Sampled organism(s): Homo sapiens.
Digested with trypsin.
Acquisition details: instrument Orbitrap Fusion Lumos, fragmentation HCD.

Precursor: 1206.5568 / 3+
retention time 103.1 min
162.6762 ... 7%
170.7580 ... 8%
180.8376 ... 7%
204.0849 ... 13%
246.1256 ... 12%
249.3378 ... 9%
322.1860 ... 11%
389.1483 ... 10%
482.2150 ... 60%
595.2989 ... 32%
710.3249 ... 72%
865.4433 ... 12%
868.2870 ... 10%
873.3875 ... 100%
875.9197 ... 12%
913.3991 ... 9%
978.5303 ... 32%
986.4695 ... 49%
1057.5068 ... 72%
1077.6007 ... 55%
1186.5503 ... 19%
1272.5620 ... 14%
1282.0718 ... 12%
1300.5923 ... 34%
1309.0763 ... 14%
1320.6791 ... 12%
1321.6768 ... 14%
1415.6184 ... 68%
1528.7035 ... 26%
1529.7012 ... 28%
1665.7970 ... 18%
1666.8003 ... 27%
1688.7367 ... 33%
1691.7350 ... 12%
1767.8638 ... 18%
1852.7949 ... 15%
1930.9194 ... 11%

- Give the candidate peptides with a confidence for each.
  NATLSIHQLVENTDETYC[Carbamidomethyl]IDNEALYDIC[Carbamidomethyl]FR - 99%

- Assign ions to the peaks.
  {"y2": 322.1860, "internal-C[Carbamidomethyl]ID": 389.1483, "y3": 482.2150, "y4": 595.2989, "y5": 710.3249, "b8": 865.4433, "y6": 873.3875, "b9": 978.5303, "y7": 986.4695, "y8": 1057.5068, "b10": 1077.6007, "y9": 1186.5503, "b22-NH3++": 1272.5620, "y10": 1300.5923, "b12": 1320.6791, "b12 13C": 1321.6768, "y11": 1415.6184, "y12": 1528.7035, "y12 13C": 1529.7012, "b15": 1665.7970, "b15 13C": 1666.8003, "y13": 1688.7367}

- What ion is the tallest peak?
  The peak at m/z 873.3875 belongs to y6, i.e. the last 6 residues (YDICFR), charge 1+.

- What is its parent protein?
  Tubulin beta-3 chain (TUBB3, Q13509), residues 184 to 213.